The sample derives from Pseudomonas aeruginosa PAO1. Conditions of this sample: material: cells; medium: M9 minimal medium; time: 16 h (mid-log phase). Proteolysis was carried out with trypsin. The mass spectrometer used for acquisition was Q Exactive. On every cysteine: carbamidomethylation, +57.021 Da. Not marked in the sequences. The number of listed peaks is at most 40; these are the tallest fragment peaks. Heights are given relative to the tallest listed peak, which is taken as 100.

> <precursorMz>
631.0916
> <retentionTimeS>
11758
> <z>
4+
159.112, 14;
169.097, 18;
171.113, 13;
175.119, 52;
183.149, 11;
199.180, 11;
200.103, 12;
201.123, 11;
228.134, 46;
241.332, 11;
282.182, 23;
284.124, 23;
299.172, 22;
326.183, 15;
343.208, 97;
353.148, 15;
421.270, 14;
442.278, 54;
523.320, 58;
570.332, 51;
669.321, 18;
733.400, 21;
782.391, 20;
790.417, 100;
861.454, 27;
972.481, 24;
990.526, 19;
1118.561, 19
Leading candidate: VQAPADSLPALVAAVEQAGYQVPAR
Confidence: very high, 99%
Modified residues: none
Intensity explained: 88%
Cleavages seen: 12 of 24
From protein: P-type Cu(2+) transporter (PA3920, Q9HX93)
Labelled peaks: {"175.119": "y1 +R", "343.208": "y3 +PA", "442.278": "y4 +V", "570.332": "y5 +Q", "733.400": "y6 +Y", "790.417": "y7 +G", "861.454": "y8 +A", "1118.561": "y10 +EQ", "228.134": "b2 +VQ", "299.172": "b3 +A", "669.321": "b7", "782.391": "b8 +L", "326.183": "y3-NH3", "972.481": "y9-NH3", "169.097": "internal AP", "171.113": "internal VA", "200.103": "internal QA", "201.123": "internal SL", "282.182": "internal LPA", "284.124": "internal PAD", "523.320": "internal PALVAA"}